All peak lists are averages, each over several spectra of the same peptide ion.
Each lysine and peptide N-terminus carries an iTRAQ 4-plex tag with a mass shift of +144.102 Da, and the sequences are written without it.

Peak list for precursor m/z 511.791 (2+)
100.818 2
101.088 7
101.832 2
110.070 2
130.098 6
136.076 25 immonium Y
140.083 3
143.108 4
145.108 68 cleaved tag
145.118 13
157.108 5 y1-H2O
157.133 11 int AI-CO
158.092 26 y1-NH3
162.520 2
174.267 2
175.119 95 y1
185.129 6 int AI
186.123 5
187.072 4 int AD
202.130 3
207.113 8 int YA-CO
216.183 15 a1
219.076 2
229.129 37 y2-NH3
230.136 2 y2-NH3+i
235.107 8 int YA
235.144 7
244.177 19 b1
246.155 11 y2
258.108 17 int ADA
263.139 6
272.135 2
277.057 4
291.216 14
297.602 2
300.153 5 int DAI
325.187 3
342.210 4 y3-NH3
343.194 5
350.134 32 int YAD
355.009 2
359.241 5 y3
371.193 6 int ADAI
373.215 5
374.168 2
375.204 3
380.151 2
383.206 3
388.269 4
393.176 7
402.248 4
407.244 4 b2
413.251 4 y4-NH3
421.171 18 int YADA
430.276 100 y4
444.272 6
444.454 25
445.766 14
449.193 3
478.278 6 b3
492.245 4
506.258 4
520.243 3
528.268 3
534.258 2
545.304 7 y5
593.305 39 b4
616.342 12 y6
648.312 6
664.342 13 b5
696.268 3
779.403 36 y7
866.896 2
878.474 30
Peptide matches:
* VYADAIAR, 0.99
Mods: only the fixed ones
Elemental formula: C43[13C]3H75N12[15N]O13
Bonds covered: 7 of 7
Source protein: Protein PLASTID TRANSCRIPTIONALLY ACTIVE 16, chloroplastic (PTAC16, Q9STF2)
Residues: 348-355
Organism: Arabidopsis thaliana

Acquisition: The origin of the sample is Arabidopsis thaliana. Fragmentation by HCD.